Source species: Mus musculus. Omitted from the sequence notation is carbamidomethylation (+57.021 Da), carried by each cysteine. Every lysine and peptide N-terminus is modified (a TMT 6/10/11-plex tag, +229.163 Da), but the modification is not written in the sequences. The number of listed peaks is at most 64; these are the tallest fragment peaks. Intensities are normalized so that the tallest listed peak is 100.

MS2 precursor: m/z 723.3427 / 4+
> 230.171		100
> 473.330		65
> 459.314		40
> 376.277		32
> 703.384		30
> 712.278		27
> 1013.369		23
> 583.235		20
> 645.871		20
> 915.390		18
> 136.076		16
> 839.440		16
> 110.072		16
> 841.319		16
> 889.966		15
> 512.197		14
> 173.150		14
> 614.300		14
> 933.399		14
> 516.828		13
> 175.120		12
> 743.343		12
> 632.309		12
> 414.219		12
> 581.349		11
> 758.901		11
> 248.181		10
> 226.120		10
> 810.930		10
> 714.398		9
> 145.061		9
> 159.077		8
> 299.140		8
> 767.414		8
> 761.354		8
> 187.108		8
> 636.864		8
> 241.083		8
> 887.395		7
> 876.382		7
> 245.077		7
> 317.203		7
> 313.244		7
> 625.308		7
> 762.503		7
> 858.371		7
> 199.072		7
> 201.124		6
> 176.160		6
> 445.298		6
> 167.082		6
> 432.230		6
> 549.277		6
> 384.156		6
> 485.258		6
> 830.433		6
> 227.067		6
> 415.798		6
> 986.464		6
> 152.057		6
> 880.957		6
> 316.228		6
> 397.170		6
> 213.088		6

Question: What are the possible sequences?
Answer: S(+79.97)DAEEDGVTGSQDEEDSKPK
Assignment confidence: confident
Could also be: none

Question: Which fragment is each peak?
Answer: y1 at 376.277; y2 at 473.330; y3(2+) at 415.798; y4(2+) at 459.314; y5(2+) at 516.828; y6(2+) at 581.349; y7(2+) at 645.871; y8(2+) at 703.384; y9(2+) at 767.414; y10(2+) at 810.930; y11(2+) at 839.440; y12(2+) at 889.966; b1 at 397.170; b2 at 512.197; b3 at 583.235; b4 at 712.278; b5 at 841.319; b7 at 1013.369; y7-H2O(2+) at 636.864; y9-NH3(2+) at 758.901; y11-H2O(2+) at 830.433; y12-H2O(2+) at 880.957; b2-H3PO4 at 414.219; b3-H3PO4 at 485.258; b4-H3PO4 at 614.300; b5-H3PO4 at 743.343; b6-H3PO4 at 858.371; b7-H3PO4 at 915.390; internal GS at 145.061; internal TG at 159.077; internal VT at 201.124; internal ED-H2O at 227.067; internal ED at 245.077; internal SK at 445.298; tag ion at 230.171